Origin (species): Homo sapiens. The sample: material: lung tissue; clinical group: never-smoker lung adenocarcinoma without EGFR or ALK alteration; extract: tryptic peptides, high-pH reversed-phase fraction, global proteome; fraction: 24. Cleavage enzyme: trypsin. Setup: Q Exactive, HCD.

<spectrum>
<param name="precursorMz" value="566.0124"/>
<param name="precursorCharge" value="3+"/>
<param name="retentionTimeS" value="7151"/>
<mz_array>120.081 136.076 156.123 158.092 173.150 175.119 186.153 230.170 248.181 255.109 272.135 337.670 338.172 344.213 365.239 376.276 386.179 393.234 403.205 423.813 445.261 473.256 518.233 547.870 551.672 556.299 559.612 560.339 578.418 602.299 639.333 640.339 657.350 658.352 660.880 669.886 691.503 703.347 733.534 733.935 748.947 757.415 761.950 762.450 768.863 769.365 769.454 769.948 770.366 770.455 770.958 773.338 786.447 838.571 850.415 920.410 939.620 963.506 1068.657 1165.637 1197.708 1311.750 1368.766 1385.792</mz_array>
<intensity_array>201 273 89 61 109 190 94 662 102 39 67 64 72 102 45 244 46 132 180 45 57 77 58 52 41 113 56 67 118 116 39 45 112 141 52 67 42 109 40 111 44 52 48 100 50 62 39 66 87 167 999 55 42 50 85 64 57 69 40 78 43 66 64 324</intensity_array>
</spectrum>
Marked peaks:
y1 +K[TMT6plex]	376.276
y2 +K[TMT6plex]	733.534
y3++ +L	423.813
y5++ +TF	547.870
b1 +[TMT6plex]-N	344.213
b2 +E	473.256
b3 +E	602.299
b4 +T	703.347
b5 +F	850.415
b6 +L	963.506
b7++ +K[TMT6plex]	660.880
a2	445.261
p-NH3+++	560.339
immonium F	120.081
tag ion	230.170
Top candidate: [TMT6plex]-NEETFLK[TMT6plex]K[TMT6plex] (0.99)
Mods: a TMT 6/10/11-plex tag on the N-terminus, a TMT 6/10/11-plex tag on K7 and a TMT 6/10/11-plex tag on K8; Elemental formula: C69[13C]12H133N14[15N]3O21; Matched intensity: 28%; Backbone bonds with an ion: 7 of 7; Species: Homo sapiens; Termini: one end was not made by the enzyme; Residues whose order the peaks leave open: none